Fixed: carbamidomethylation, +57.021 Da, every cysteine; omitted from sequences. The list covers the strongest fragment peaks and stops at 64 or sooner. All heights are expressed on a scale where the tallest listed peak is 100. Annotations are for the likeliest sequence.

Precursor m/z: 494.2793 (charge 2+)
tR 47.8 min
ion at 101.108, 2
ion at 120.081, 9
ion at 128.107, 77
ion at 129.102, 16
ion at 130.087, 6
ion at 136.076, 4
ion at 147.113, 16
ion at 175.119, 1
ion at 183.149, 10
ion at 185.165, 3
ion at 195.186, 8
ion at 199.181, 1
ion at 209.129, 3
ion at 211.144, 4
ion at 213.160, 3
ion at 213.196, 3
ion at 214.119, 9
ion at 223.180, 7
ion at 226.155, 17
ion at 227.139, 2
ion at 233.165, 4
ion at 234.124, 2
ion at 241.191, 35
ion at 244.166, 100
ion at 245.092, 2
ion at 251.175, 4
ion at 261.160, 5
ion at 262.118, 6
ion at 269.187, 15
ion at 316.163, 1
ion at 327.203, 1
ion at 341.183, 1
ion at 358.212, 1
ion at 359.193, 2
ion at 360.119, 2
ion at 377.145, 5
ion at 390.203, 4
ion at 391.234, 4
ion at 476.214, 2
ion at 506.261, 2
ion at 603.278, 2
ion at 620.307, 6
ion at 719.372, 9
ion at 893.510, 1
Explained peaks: 147.113 y1, 244.166 y2, 359.193 y3, 506.261 y4, 620.307 y5, 719.372 y6, 269.187 b2, 129.102 y1-H2O, 130.087 y1-NH3, 226.155 y2-H2O, 227.139 y2-NH3, 341.183 y3-H2O, 603.278 y5-NH3, 251.175 b2-H2O, 128.107 a1, 241.191 a2, 185.165 internal-LV-CO, 213.160 internal-LV, 214.119 internal-VN, 234.124 internal-NF-CO, 262.118 internal-NF, 327.203 internal-LVN, 377.145 internal-NFD, 476.214 internal-VNFD, 101.108 imm(K), 120.081 imm(F)
Candidates: {"(ac)-LLVNFDPK": "very high"}
Modifications: acetylation on the N-terminus | Molecular formula: C47H74N10O13 | Calculated mass: 986.5437 Da | Precursor mass error: +0.4 ppm | Bond coverage: 6 of 7 | Observed mass: 986.544 Da | Residues the ladder does not order: L1-L2

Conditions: Material from Homo sapiens was analysed. The sample: material: ejaculated spermatozoa. The digesting enzyme was trypsin. Fragmentation by HCD.